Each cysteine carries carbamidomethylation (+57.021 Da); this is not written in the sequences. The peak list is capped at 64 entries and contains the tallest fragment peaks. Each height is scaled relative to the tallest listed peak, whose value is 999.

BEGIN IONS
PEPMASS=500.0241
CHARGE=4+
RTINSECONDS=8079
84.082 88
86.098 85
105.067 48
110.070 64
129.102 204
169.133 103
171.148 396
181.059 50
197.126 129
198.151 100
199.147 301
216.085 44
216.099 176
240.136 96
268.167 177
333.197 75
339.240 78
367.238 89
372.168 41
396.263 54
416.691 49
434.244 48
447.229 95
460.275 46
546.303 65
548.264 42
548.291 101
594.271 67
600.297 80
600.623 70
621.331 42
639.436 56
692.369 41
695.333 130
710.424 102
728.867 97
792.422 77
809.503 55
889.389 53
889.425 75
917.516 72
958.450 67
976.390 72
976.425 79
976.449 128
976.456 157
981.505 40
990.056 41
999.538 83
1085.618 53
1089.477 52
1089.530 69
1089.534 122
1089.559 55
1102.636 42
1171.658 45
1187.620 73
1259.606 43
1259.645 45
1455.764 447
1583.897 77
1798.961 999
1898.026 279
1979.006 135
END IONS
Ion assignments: 333.197: y(2) +WK, 434.244: y(3) +T, 594.271: y(4) +C, 695.333: y(5) +T, 416.691: y(6)^2+ +H, 889.389: y(7) +G, 976.425: y(8) +S, 1089.530: y(9) +L, 1259.606: y(11) +AV, 1455.764: y(13) +PV, 1583.897: y(14) +K, 792.422: y(14)^2+, 1798.961: y(16) +SQ, 600.297: y(16)^3+, 1898.026: y(17) +V, 199.147: b(2) +VV, 809.503: b(8), 129.102: y(1)-H2O, 958.450: y(8)-H2O, 621.331: y(11)-H2O^2+, 268.167: b(3)-H2O, 396.263: b(8)-H2O^2+, 917.516: b(17)-NH3^2+, 171.148: a(2), 216.099: internal-SQ, 367.238: internal-PVAV, 84.082: imm(K-NH3), 86.098: imm(L/I), 110.070: imm(H), 600.623: y(16)^3+ isotope
Proposed peptide: VVSQKPVAVLSGHTCTWK - 0.99
Formula: C89H145N25O25S
Mass error: +5.4 ppm
Backbone bonds with an ion: 14 of 17
Stretches of unproven order: S3-Q4, P6-V7, W17-K18

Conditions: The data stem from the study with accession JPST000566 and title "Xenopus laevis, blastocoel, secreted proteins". The sample material stems from Xenopus laevis. Enzyme: trypsin.